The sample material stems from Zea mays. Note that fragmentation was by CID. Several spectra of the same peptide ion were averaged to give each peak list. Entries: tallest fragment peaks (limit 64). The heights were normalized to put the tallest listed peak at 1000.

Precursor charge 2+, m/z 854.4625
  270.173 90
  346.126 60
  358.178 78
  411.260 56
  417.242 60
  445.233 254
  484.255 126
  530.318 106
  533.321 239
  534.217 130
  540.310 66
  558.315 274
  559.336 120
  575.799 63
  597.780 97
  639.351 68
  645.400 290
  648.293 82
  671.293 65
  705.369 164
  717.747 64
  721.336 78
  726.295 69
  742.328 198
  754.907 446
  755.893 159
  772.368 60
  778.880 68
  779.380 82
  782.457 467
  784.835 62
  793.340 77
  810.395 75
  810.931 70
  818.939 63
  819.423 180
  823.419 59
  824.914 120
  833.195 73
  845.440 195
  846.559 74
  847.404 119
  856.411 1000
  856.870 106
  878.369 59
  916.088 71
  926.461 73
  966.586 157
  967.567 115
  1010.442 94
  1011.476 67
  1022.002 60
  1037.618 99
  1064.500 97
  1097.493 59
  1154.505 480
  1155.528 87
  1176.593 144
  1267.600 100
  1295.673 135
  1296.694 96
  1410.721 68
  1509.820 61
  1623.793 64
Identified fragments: y5 at 645.400, y6 +H at 782.457, y8 +LA at 966.586, y9 +A at 1037.618, y11 +EE at 1295.673, y12^2 +N at 705.369, y13^2 +V at 754.907, y14^2 +Q at 818.939, b6 at 671.293, b7 +A at 742.328, b9 +LA at 926.461, b11 +HL at 1176.593, y11-H2O^2 at 639.351, precursor-H2O^2 at 845.440, y11 M+1 at 1296.694
Candidate: AQVNEEALAHLPLFR
Confidence in the match: 99%
Competing matches: none
Modifications: none
Monoisotopic mass: 1706.9104 Da
Matched intensity: 31%
Order not fixed by the main ion series: L8-A9, P12-R15